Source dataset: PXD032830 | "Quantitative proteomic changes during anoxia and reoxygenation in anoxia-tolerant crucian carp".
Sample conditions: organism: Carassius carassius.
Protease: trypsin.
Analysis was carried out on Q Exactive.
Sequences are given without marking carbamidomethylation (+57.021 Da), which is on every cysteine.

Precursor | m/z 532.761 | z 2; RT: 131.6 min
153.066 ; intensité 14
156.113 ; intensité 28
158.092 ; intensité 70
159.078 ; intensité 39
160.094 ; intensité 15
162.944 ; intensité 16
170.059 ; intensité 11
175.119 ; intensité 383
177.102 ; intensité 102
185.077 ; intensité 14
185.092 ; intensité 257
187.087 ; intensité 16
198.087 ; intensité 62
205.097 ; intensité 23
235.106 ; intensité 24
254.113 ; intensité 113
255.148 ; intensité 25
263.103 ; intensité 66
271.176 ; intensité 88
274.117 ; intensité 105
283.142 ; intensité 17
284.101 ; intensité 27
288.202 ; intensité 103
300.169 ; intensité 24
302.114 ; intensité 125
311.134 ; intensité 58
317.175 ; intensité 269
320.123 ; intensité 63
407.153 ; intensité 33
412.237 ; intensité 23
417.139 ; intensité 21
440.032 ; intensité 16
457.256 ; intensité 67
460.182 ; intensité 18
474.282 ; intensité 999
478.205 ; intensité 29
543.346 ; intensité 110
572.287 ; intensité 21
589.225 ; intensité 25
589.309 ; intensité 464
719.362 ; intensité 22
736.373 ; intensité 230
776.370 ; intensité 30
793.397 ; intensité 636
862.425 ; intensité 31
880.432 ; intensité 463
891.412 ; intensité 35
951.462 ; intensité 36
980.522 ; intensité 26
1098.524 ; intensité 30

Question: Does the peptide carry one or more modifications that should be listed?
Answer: Yes. The peptide carries the following: acetylation on the N-terminus.

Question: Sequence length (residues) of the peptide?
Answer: 9 residues long.

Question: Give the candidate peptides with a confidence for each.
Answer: [Acetyl]-AASGFDWLR [99%]

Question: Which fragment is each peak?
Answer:
| m/z | ion |
|---|---|
| 158.092 | y1-NH3 |
| 159.078 | internal AS |
| 175.119 | y1 |
| 177.102 | internal GF-CO |
| 185.092 | b2 |
| 205.097 | internal GF |
| 235.106 | internal FD-CO |
| 254.113 | b3-H2O |
| 263.103 | internal FD |
| 271.176 | y2-NH3 |
| 274.117 | internal DW-CO |
| 288.202 | y2 |
| 300.169 | internal WL |
| 302.114 | internal DW |
| 311.134 | b4-H2O |
| 320.123 | internal GFD |
| 407.153 | internal SGFD |
| 457.256 | y3-NH3 |
| 474.282 | y3 |
| 572.287 | y4-NH3 |
| 589.309 | y4 |
| 736.373 | y5 |
| 776.370 | y6-NH3 |
| 793.397 | y6 |
| 862.425 | y7-H2O |
| 880.432 | y7 |
| 951.462 | y8 |

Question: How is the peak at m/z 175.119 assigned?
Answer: m/z 175.119 is identified as y1, representing the last residue (R), charge 1+.

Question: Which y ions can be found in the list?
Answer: y1, y2, y3, y4, y5, y6, y7 and y8.

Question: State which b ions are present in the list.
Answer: b2.

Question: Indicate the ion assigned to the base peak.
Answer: The signal at m/z 474.282 is annotated y3: the last 3 residues (WLR), charge 1+.